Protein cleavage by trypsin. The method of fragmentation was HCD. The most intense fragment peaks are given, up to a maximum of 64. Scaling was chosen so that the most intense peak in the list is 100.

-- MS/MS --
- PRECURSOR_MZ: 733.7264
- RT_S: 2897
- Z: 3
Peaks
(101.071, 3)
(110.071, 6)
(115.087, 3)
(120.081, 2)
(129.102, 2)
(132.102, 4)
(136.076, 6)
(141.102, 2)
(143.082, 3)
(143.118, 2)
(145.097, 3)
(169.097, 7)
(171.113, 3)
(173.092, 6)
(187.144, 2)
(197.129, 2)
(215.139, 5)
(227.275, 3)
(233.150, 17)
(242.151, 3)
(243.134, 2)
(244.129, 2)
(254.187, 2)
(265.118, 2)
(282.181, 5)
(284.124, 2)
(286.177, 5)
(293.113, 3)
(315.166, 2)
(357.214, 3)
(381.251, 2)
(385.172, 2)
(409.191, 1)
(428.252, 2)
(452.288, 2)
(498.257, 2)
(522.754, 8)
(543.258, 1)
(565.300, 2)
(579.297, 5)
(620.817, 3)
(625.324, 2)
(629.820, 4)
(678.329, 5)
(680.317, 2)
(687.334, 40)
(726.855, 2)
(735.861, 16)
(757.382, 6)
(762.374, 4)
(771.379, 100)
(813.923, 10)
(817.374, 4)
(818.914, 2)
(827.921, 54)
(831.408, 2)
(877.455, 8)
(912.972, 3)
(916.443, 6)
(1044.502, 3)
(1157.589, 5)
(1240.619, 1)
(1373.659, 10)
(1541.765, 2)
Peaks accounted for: 132.102 -> y1 | 233.150 -> y2 | 293.113 -> b2 | 543.258 -> b4 | 680.317 -> b5 | 817.374 -> b6 | 409.191 -> b6 2+ | 916.443 -> b7 | 1044.502 -> b8 | 522.754 -> b8 2+ | 1157.589 -> b9 | 579.297 -> b9 2+ | 629.820 -> b10 2+ | 1373.659 -> b11 | 687.334 -> b11 2+ | 735.861 -> b12 2+ | 771.379 -> b13 2+ | 827.921 -> b14 2+ | 877.455 -> b15 2+ | 912.972 -> b16 2+ | 215.139 -> y2-H2O | 286.177 -> y3-H2O | 357.214 -> y4-H2O | 428.252 -> y5-H2O | 1240.619 -> b10-H2O | 620.817 -> b10-H2O 2+ | 678.329 -> b11-H2O 2+ | 726.855 -> b12-H2O 2+ | 762.374 -> b13-H2O 2+ | 818.914 -> b14-H2O 2+ | 265.118 -> a2 | 115.087 -> int(AA-CO) | 141.102 -> int(PA-CO) | 143.082 -> int(AA) | 143.118 -> int(VA-CO) | 145.097 -> int(AT-CO) | 169.097 -> int(PA) | 171.113 -> int(VA) | 173.092 -> int(AT) | 242.151 -> int(QI) | 243.134 -> int(EL) | 244.129 -> int(AAT) | 282.181 -> int(PAI) | 284.124 -> int(DPA) | 315.166 -> int(AAAT) | 381.251 -> int(PAIV) | 385.172 -> int(TDPA) | 452.288 -> int(PAIVA) | 101.071 -> Q immonium | 110.071 -> H immonium | 136.076 -> Y immonium
Sequence: YELHHHVQITDPAIVAAATL, 99%
PTMs: none; Molecular formula: C100H155N27O29; Monoisotopic mass: 2198.1484 Da; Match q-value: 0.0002; Precursor neutral mass: 2198.157 Da; Peptide ends: one end was not made by the enzyme; Residues whose order the peaks leave open: Y1-E2, L3-H4